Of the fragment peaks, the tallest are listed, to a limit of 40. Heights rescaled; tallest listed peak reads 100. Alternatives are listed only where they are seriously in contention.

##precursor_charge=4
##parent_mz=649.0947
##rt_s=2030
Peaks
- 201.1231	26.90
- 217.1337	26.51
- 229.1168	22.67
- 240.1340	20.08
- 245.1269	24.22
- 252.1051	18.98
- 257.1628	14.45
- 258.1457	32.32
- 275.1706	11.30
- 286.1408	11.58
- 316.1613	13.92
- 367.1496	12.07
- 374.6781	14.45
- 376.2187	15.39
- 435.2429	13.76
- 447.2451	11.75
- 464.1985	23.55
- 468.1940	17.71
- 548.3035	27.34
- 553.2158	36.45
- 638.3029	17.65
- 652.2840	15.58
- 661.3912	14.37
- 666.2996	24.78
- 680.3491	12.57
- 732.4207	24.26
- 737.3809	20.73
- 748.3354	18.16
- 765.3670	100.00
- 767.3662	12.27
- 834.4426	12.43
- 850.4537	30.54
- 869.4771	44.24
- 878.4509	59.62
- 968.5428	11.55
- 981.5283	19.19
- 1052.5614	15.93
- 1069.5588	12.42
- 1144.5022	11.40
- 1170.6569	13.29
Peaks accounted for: 275.1706 (y2), 376.2187 (y3), 548.3035 (y5), 661.3912 (y6), 732.4207 (y7), 869.4771 (y8), 435.2429 (y8(2+)), 968.5428 (y9), 1170.6569 (y11), 765.3670 (b7), 878.4509 (b8), 257.1628 (y2-18), 258.1457 (y2-17), 1052.5614 (y10-17), 748.3354 (b7-17), 374.6781 (b7-17(2+)), 850.4537 (a8), 201.1231 (internal TV), 229.1168 (internal VE), 286.1408 (internal VEG)
Call: VIHD[-18.0106]NFGIVEGLM[+15.9949]TTVHAITATQK
ID confidence: 0.35
Neutral mass: 2592.350 Da

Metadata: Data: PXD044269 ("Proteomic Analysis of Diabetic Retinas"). The sample analysed here came from Mus musculus. Sample conditions: strain: C57BL/6J; material: retina; extract: global proteome (no glycan enrichment). Cleaved with trypsin. Mass spectrometer: LTQ Orbitrap Velos. Fragmentation method: HCD.